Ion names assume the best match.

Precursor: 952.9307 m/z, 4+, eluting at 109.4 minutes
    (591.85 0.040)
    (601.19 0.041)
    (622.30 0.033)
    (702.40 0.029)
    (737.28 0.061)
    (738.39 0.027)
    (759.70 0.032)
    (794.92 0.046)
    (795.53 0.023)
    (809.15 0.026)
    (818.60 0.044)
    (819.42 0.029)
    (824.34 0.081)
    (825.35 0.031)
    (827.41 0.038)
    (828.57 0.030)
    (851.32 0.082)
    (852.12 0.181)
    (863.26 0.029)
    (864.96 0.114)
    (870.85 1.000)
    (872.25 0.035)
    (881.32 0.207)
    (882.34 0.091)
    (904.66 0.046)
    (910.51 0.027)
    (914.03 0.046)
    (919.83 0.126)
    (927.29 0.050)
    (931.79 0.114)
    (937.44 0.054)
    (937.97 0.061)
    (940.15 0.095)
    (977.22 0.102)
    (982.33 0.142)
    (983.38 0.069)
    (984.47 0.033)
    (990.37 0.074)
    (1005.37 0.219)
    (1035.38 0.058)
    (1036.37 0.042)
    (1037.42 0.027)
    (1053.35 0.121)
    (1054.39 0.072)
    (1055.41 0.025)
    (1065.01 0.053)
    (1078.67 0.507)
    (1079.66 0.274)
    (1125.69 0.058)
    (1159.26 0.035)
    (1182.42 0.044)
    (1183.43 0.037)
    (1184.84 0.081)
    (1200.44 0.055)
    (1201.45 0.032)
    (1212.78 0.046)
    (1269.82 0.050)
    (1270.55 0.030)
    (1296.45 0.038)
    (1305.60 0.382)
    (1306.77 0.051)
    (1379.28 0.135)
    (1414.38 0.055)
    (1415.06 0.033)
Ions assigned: -
Top hit: no peptide assigned
Measured neutral mass: 3807.694 Da

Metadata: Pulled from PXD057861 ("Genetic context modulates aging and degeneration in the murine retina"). The sample is from Mus musculus. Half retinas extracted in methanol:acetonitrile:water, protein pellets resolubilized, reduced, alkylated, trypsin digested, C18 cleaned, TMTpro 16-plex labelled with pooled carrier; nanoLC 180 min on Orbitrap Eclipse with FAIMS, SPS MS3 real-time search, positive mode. Conditions of this sample: material: retina; mixed conditions: nine mouse strains at 4, 12 and 18 months, both sexes, plus pooled carrier channel. The proteins had been digested by trypsin. Measured on Orbitrap Eclipse (CID). Low-resolution MS/MS; allow 0.5 m/z on fragment masses.